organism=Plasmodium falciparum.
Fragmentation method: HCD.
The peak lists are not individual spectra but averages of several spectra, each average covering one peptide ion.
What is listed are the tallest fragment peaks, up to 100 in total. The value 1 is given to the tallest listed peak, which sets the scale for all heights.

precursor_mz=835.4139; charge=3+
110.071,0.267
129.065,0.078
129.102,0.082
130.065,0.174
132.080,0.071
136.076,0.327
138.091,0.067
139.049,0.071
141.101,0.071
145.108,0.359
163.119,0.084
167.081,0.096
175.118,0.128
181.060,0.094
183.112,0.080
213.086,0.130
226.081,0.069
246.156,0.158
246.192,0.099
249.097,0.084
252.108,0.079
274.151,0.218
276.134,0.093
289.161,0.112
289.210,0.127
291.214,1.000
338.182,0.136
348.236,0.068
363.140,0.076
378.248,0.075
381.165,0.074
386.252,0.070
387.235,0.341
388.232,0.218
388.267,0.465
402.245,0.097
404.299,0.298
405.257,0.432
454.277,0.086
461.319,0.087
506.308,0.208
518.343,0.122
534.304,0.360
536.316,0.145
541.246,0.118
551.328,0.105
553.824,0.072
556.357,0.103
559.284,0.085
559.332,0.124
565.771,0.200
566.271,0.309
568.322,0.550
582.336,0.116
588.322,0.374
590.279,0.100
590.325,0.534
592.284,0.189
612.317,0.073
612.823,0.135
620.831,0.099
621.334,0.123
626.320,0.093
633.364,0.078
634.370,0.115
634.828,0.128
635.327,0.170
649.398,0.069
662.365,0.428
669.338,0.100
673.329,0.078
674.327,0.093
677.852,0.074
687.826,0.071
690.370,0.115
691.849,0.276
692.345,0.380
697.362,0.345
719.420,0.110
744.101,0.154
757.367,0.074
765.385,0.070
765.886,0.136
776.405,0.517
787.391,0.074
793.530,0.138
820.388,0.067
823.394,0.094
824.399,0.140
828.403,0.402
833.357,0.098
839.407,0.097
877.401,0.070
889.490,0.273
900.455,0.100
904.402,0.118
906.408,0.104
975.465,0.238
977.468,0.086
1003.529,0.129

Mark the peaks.
y1	291.214
y3	568.322
b5	776.405
y2	405.257
b4	662.365
y5	828.403
b10++ 13C	692.345
b3	534.304
cleaved tag	145.108
y4	697.362
b2	387.235
imm. Y	136.076
b10++	691.849
b6	889.490
imm. H	110.071
y6	975.465
y2-NH3	388.232
b1	274.151
a3	506.308
b9++ 13C	635.327
a1	246.156
b7	1003.529
b9++	634.828
a4	634.370
int(FQ)	276.134
b9-NH3++	626.320
int(HN)	252.108
b11++	765.385

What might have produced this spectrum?
(+144.10)-EIFQNINQHNFFMEYNK(+144.10)
Conf.: 0.99

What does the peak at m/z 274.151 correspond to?
The peak at m/z 274.151 is b1: the first residue (E), charge 1+.

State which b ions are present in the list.
b1, b2, b3, b4, b5, b6, b7, b9, b10 and b11.

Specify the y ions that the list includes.
y1, y2, y3, y4, y5 and y6.